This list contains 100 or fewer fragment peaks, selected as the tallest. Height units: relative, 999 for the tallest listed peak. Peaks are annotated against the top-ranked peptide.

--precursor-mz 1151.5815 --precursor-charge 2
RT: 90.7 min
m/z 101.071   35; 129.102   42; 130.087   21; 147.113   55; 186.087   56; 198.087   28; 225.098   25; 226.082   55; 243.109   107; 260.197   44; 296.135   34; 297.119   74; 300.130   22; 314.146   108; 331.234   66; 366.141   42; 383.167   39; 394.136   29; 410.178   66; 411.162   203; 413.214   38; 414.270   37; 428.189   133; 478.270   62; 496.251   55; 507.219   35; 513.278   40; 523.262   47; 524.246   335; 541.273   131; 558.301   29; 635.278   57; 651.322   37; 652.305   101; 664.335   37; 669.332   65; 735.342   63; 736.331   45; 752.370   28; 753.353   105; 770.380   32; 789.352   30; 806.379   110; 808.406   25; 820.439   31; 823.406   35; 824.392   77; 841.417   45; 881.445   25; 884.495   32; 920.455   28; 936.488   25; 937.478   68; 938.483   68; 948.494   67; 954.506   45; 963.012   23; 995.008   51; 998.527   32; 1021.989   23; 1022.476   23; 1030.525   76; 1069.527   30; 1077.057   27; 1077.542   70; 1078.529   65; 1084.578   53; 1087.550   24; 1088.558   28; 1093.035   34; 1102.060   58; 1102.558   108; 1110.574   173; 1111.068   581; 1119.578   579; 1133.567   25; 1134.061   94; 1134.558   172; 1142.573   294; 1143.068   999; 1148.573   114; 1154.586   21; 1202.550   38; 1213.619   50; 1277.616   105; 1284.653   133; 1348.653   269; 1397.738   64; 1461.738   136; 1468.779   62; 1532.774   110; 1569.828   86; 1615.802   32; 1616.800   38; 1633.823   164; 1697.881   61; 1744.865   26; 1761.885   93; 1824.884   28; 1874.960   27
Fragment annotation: 147.113 y1; 260.197 y2; 331.234 y3; 478.270 y4; 664.335 y6; 820.439 y7; 948.494 y8; 1077.542 y9; 1148.573 y10; 1277.616 y11; 1348.653 y12; 1461.738 y13; 1532.774 y14; 1633.823 y15; 1761.885 y16; 881.445 y16 2+; 1874.960 y17; 995.008 y18 2+; 1030.525 y19 2+; 1087.550 y20 2+; 243.109 b2; 314.146 b3; 428.189 b4; 541.273 b5; 669.332 b6; 770.380 b7; 841.417 b8; 954.506 b9; 1154.586 b11; 1824.884 b17; 1021.989 b19 2+; 1078.529 b20 2+; 129.102 y1-H2O; 130.087 y1-NH3; 414.270 y4-CH4SO; 884.495 y8-CH4SO; 1084.578 y10-CH4SO; 1213.619 y11-CH4SO; 1284.653 y12-CH4SO; 1397.738 y13-CH4SO; 1468.779 y14-CH4SO; 1569.828 y15-CH4SO; 1615.802 y15-H2O; 1616.800 y15-NH3; 808.406 y15-H2O 2+; 1697.881 y16-CH4SO; 1744.865 y16-NH3; 963.012 y18-CH4SO 2+; 998.527 y19-CH4SO 2+; 225.098 b2-H2O; 226.082 b2-NH3; 296.135 b3-H2O; 297.119 b3-NH3; 410.178 b4-H2O; 411.162 b4-NH3; 523.262 b5-H2O; 524.246 b5-NH3; 651.322 b6-H2O; 652.305 b6-NH3; 752.370 b7-H2O; 753.353 b7-NH3; 823.406 b8-H2O; 824.392 b8-NH3; 936.488 b9-H2O; 937.478 b9-NH3; 1069.527 b20-H2O 2+; 101.071 a1; 513.278 a5; 1119.578 precursor-CH4SO 2+; 1142.573 precursor-H2O 2+; 1143.068 precursor-NH3 2+; 186.087 internal NA; 300.130 internal NAN; 413.214 internal NANL; 938.483 b9-NH3 iso1
Proposed sequence: QNANLQTAIAEAEQRGEM(ox)ALK
Match probability: 99%
Runners-up: none
Mods: oxidation on M18; Calculated monoisotopic mass: 2301.1383 Da; Mass error: +4.4 ppm; Share of listed intensity explained: 78%; Species: Homo sapiens; Stretches of unproven order: G16-E17

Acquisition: The biological material was derived from Homo sapiens. Sample conditions: material: saliva; clinical group: healthy; fraction: 6. Digestion protease: trypsin. MS/MS fragmentation: HCD.